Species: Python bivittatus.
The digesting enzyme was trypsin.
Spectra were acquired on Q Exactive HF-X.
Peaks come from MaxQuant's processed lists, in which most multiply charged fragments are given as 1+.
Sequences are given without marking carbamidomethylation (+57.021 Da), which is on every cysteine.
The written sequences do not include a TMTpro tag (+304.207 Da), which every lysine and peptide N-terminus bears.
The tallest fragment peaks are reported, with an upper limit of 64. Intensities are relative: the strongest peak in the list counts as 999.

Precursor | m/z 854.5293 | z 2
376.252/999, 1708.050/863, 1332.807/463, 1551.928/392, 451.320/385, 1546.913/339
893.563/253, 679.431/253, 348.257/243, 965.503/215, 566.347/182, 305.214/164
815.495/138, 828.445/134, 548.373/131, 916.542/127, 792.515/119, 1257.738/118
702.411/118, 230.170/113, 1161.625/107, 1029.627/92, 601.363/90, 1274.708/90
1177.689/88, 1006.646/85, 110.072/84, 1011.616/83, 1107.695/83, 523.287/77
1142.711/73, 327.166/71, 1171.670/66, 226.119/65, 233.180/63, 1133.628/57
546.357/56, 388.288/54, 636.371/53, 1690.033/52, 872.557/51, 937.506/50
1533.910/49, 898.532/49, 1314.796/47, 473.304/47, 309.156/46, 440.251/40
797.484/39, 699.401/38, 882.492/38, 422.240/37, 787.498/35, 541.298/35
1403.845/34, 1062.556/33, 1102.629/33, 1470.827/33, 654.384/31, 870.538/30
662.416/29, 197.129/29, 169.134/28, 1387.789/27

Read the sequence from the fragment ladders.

Since the precursor at m/z 854.5293 has charge 2+, its neutral mass is 1707.044 Da.

The y ladder begins at 19.018 (water plus a proton) and is read from the C-terminus:
y1 451.320: +432.302 = K(+304.21)
y2 566.347: +115.027 = D
y3 679.431: +113.084 = L/I
y4 792.515: +113.084 = L/I
y5 893.563: +101.048 = T
y6 1006.646: +113.083 = L/I
y7 1107.695: +101.049 = T
y9 1332.807: +225.112 = tentatively P + Q, order unknown
Spacing between the final y ion and MH+: 375.24 = A with the terminal +304.21

b series, N-terminal end first, starting from the mass of a proton (1.007):
b1 376.252: +375.245 = A with the terminal +304.21
b2 473.304: +97.052 = P
b3 601.363: +128.059 = Q
b4 702.411: +101.048 = T
b5 815.495: +113.084 = L/I
b6 916.542: +101.047 = T
b7 1029.627: +113.085 = L/I
b8 1142.711: +113.084 = L/I
b9 1257.738: +115.027 = D
Delta mass, final b ion to full peptide (MH+ minus water): 432.30 = K(+304.21)

We match the spectrum to APQTITILDK, calculated mass 1707.043 Da. The ladders do not distinguish L from I.

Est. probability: 99%
Peaks accounted for: 376.252 = b1; 1708.050 = precursor; 1332.807 = y9; 451.320 = y1; 893.563 = y5; 679.431 = y3; 348.257 = a1; 566.347 = y2; 305.214 = tag ion; 815.495 = b5; 916.542 = b6; 792.515 = y4; 1257.738 = b9; 702.411 = b4; 1029.627 = b7; 601.363 = b3; 1006.646 = y6; 1011.616 = b7-H2O; 1107.695 = y7; 1142.711 = b8; 327.166 = int(PQT); 226.119 = int(PQ); 898.532 = b6-H2O; 1314.796 = y9-H2O; 473.304 = b2; 309.156 = int(PQT-H2O); 440.251 = int(PQTI); 797.484 = b5-H2O; 787.498 = a5; 541.298 = int(PQTIT); 654.384 = int(PQTITI)